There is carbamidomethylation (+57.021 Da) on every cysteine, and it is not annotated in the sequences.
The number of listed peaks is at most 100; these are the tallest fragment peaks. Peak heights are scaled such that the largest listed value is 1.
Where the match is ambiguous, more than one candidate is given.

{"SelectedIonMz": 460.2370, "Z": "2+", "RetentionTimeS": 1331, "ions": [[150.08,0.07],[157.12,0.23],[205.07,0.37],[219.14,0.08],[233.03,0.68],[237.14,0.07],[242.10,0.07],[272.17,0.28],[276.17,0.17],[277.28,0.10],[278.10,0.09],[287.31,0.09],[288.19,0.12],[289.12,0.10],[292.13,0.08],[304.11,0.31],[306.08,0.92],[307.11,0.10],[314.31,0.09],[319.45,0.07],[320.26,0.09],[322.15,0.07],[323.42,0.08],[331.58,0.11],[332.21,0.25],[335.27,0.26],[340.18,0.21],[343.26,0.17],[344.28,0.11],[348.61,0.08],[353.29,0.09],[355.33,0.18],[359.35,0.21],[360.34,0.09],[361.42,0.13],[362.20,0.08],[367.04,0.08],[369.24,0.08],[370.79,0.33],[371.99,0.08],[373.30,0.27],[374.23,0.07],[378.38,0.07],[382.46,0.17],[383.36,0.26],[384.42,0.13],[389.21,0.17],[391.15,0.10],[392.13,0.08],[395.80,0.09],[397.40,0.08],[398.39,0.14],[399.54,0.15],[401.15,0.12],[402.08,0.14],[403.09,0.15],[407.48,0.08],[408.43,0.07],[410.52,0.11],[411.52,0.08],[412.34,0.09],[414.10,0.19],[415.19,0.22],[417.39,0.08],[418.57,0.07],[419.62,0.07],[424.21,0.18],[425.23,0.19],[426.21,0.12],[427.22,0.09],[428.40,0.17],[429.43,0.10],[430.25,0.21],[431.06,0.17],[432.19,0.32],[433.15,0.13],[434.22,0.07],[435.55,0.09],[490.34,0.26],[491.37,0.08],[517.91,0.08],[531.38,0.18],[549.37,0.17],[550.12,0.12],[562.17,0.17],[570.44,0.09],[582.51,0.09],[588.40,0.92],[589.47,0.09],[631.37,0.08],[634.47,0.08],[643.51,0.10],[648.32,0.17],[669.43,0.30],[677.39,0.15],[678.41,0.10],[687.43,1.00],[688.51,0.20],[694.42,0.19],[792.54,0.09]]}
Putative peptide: TMVGTSAPR
Assignment confidence: 0.99
Modifications: none | Chemical formula: C37H66N12O13S | Mass error: +0.2 ppm | Share of listed intensity explained: 35% | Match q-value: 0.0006 | Organism: Trypanosoma cruzi | Neutral mass: 918.459 Da | Residues the ladder does not order: T1-M2, P8-R9
Peak annotations: 157.12 = y1-H2O, 205.07 = a2, 233.03 = b2, 272.17 = y2, 304.11 = a3, 332.21 = b3, 343.26 = y3, 389.21 = b4, 430.25 = y4, 490.34 = b5, 491.37 = b5 isotope, 531.38 = y5, 588.40 = y6, 589.47 = y6 isotope, 648.32 = b7, 669.43 = y7-H2O, 687.43 = y7, 688.51 = y7 isotope

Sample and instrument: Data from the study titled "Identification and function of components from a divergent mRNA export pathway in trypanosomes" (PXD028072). Organism: Trypanosoma cruzi Dm28c. The proteins underwent trypsin digestion. Mass spectrometer: LTQ Orbitrap XL ETD. Low-resolution MS/MS; allow 0.5 m/z on fragment masses.